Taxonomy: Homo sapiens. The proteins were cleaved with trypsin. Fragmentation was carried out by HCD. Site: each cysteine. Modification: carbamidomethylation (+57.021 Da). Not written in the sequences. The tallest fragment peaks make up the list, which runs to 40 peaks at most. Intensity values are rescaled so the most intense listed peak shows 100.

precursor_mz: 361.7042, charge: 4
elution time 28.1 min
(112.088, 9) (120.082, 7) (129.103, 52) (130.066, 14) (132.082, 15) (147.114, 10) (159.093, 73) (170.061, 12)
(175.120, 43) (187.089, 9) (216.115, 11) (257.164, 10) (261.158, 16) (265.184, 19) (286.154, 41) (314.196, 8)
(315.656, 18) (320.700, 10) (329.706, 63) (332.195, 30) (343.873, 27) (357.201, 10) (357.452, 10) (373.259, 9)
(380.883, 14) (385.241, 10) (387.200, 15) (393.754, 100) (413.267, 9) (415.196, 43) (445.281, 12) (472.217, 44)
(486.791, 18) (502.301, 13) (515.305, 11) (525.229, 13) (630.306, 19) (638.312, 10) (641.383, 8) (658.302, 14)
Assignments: y1+ 175.120, y4++ 265.184, y5++ 329.706, y6++ 393.754, y7++ 486.791, y8++ 515.305, y8+++ 343.873, b2+ 286.154, b3+ 415.196, b4+ 472.217, b5+ 658.302, y2-NH3+ 314.196, y3-NH3+ 413.267, y5-NH3+ 641.383, y5-H2O++ 320.700, y6-NH3++ 385.241, a3+ 387.200, a5+ 630.306, precursor-H2O++++ 357.201, imm R-NH3 112.088, imm W 159.093, precursor-H2O++++ iso1 357.452
Best candidate: REEGWKEVVRR, confident
Modified residues: none | Chemical formula: C62H102N22O18 | Theoretical neutral mass: 1442.7742 Da | Precursor error: +9.3 ppm | Explained intensity: 69% | Bonds covered: 7 of 10 | Measured neutral mass: 1442.788 Da